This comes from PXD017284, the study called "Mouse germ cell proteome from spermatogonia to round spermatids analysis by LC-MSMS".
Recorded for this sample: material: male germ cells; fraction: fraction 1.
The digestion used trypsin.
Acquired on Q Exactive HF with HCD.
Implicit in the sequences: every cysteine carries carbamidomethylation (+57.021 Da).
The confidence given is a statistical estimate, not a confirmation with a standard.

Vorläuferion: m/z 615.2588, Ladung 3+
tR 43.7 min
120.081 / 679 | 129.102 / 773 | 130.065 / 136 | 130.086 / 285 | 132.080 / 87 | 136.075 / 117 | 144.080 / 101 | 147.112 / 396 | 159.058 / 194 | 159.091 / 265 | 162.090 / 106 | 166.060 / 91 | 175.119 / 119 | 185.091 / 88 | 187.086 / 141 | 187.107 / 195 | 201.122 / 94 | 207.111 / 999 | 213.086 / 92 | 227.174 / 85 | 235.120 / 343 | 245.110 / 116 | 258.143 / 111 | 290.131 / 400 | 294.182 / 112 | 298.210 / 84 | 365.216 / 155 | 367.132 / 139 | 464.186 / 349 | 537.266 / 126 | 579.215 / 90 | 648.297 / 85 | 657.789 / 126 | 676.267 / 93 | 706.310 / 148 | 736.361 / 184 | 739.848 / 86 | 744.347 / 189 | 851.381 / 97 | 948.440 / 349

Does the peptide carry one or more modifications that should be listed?
Yes, the peptide carries deamidation on N9.

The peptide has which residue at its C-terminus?
Lysine, symbol K.

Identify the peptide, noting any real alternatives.
MWDPHNDPN(+0.98)AQGDAFK (0.98)

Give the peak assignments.
147.11 y1, 294.18 y2, 365.22 y3, 537.27 y5, 736.36 y7, 851.38 y8, 948.44 y9, 657.79 y12^2, 706.31 y13^2, 129.10 y1-18, 130.09 y1-17, 648.30 y6-17, 290.13 a2, 185.09 int. DP-28, 213.09 int. DP, 235.12 int. PH, 367.13 int. HND, 464.19 int. DPHN, 676.27 int. PHNDPN(+0.98), 120.08 immonium F, 159.09 immonium W

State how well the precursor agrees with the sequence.
The mass error is -4.6 ppm, as the calculated m/z is 615.2617.

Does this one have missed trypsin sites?
No site was missed.

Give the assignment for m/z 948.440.
m/z 948.440 = y9; the last 9 residues (PNAQGDAFK), charge 1+.

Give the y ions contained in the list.
y1, y2, y3, y5, y7, y8, y9, y12 and y13.